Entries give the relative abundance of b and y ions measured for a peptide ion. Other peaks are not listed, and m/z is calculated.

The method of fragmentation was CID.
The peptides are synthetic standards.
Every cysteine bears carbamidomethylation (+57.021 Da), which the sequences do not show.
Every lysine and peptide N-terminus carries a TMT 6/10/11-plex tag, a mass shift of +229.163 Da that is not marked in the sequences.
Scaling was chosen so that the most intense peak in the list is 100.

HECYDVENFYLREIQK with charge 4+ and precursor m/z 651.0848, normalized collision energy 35
248.639 3 b2(2+)
301.526 1 y5(3+)
328.655 11 b3(2+)
339.220 1 y6(3+)
367.229 7 b1
373.734 2 y4(2+)
376.276 13 y1
410.186 5 b4(2+)
442.597 1 y8(3+)
451.785 13 y5(2+)
467.700 75 b5(2+)
480.612 1 y9(3+)
496.272 7 b2
504.334 36 y2
508.327 28 y6(2+)
517.234 29 b6(2+)
523.626 2 y10(3+)
556.649 3 y11(3+)
581.755 48 b7(2+)
589.858 73 y7(2+)
594.991 3 y12(3+)
617.418 5 y3
638.777 11 b8(2+)
656.302 9 b3
662.307 24 b13(3+)
663.393 55 y8(2+)
700.002 10 b14(3+)
702.689 5 y14(3+)
712.311 34 b9(2+)
720.414 100 y9(2+)
742.688 4 b15(3+)
745.703 3 y15(3+)
746.461 3 y4
784.935 97 y10(2+)
793.843 5 b10(2+)
819.366 7 b4
834.470 28 y11(2+)
850.385 4 b11(2+)
891.983 15 y12(2+)
928.435 3 b12(2+)
934.393 14 b5
973.515 10 y13(2+)
992.957 29 b13(2+)
1033.461 6 b6
1049.499 4 b14(2+)
1162.504 3 b7

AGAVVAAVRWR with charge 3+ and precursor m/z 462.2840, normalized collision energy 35
175.119 31 y1
301.207 2 b1
308.688 3 y4(2+)
344.206 11 y5(2+)
358.229 3 b2
361.198 10 y2
379.725 5 y6(2+)
429.266 18 b3
512.827 28 b9(2+)
514.312 5 y9(2+)
517.299 3 y3
528.334 51 b4
542.822 11 y10(2+)
605.867 100 b10(2+)
616.368 23 y4
627.403 30 b5
687.405 3 y5
698.440 11 b6
758.442 5 y6
769.477 7 b7
868.545 3 b8

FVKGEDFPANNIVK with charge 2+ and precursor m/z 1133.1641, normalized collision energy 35
376.276 52 y1
377.239 20 b1
475.344 43 y2
476.307 25 b2
492.806 5 y7(2+)
588.428 15 y3
641.366 6 b7(2+)
689.892 2 b8(2+)
702.471 41 y4
716.885 2 y11(2+)
725.411 6 b9(2+)
782.432 19 b10(2+)
816.514 33 y5
833.565 80 b3
839.454 65 b11(2+)
887.551 28 y6
890.586 24 b4
895.996 50 b12(2+)
945.530 55 b13(2+)
984.604 100 y7
1019.629 77 b5
1134.656 54 b6
1246.699 30 y9
1281.724 82 b7
1375.742 6 y10
1378.777 3 b8
1432.763 48 y11
1449.814 17 b9
1563.857 20 b10
1677.900 18 b11
1790.021 14 y12
1790.984 34 b12
1889.090 10 y13
1890.053 40 b13

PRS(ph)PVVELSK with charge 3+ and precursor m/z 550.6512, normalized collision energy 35
188.642 1 y1(2+)
232.158 2 y2(2+)
242.166 5 b2(2+)
288.700 4 y3(2+)
325.665 35 b3(2+)
327.223 2 b1
353.221 1 y4(2+)
374.191 1 b4(2+)
376.276 34 y1
402.755 6 y5(2+)
423.725 59 b5(2+)
452.289 4 y6(2+)
463.308 53 y2
473.260 100 b6(2+)
483.324 7 b2
500.816 87 y7(2+)
537.781 63 b7(2+)
576.392 41 y3
584.315 2 y8(2+)
594.323 24 b8(2+)
637.839 7 b9(2+)
650.322 3 b3
662.365 2 y9(2+)
705.434 64 y4
747.375 27 b4
804.503 36 y5
846.444 3 b5
903.571 2 y6
945.512 8 b6
1000.624 14 y7
1074.555 1 b7

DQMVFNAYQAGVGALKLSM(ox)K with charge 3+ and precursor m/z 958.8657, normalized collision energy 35
345.197 40 b1
376.276 40 y1
473.256 40 b2
604.296 40 b3
610.343 20 y3
661.418 20 y8(2+)
703.365 80 b4
723.427 20 y4
839.010 20 y12(2+)
850.433 40 b5
1035.513 80 b7
1076.585 100 b16(2+)
1086.616 60 y16(2+)
1133.127 40 b17(2+)
1176.643 20 b18(2+)
1193.769 20 y6
1198.576 40 b8
1201.671 20 y18(2+)
1250.161 40 b19(2+)
1265.700 40 y19(2+)
1321.828 40 y8
1326.635 60 b9
1553.762 20 b12

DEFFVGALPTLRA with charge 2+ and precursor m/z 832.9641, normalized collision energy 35
345.197 9 b1
359.240 2 y3
371.235 1 y7(2+)
399.745 1 y8(2+)
449.279 2 y9(2+)
474.240 12 b2
522.814 2 y10(2+)
557.341 9 y5
596.348 3 y11(2+)
621.308 11 b3
660.869 4 y12(2+)
670.425 11 y6
741.462 12 y7
768.377 100 b4
788.440 37 b12(2+)
798.483 30 y8
867.445 12 b5
897.552 14 y9
924.466 9 b6
995.504 23 b7
1044.620 14 y10
1108.588 23 b8
1191.688 14 y11
1306.688 2 b10
1320.731 10 y12
1419.772 2 b11